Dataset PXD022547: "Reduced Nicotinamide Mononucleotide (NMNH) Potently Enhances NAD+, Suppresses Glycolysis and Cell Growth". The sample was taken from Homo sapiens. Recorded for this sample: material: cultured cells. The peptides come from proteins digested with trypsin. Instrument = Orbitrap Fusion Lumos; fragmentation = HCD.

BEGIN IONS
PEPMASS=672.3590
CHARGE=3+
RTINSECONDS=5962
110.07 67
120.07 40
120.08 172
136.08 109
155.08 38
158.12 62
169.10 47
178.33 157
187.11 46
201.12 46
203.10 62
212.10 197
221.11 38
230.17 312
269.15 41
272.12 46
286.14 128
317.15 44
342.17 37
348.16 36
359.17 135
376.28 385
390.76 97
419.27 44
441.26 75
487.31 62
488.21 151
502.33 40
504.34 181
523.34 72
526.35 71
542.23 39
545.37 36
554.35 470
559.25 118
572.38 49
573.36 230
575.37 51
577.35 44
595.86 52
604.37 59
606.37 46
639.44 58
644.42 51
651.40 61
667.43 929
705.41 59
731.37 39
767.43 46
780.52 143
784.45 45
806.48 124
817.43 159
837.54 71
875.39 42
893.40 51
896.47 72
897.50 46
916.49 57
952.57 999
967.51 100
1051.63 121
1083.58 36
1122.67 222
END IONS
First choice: [+229.1629]-PGGLLLGDVAPNFEANTT, probability 0.99
Formula: C87[13C]4H144N21[15N]O29
Monoisotopic mass: 2014.0574 Da
Share of listed intensity explained: 62%
Backbone bonds with an ion: 10 of 17
Organism: Homo sapiens
Neutral mass: 2014.055 Da
Peak assignments: 120.07 (y1 +T), 221.11 (y2 +T), 893.40 (y8), 441.26 (b3 +[+229.1629]-PGG), 554.35 (b4 +L), 667.43 (b5 +L), 780.52 (b6 +L), 837.54 (b7 +G), 952.57 (b8 +D), 1051.63 (b9 +V), 1122.67 (b10 +A), 203.10 (y2-H2O), 317.15 (y3-H2O), 875.39 (y8-H2O), 526.35 (a4), 639.44 (a5), 169.10 (int. AP), 212.10 (int. PN), 272.12 (int. GDV), 286.14 (int. LGD), 348.16 (int. FEA), 359.17 (int. PNF), 488.21 (int. PNFE), 559.25 (int. PNFEA), 120.08 (immonium F), 230.17 (whole tag)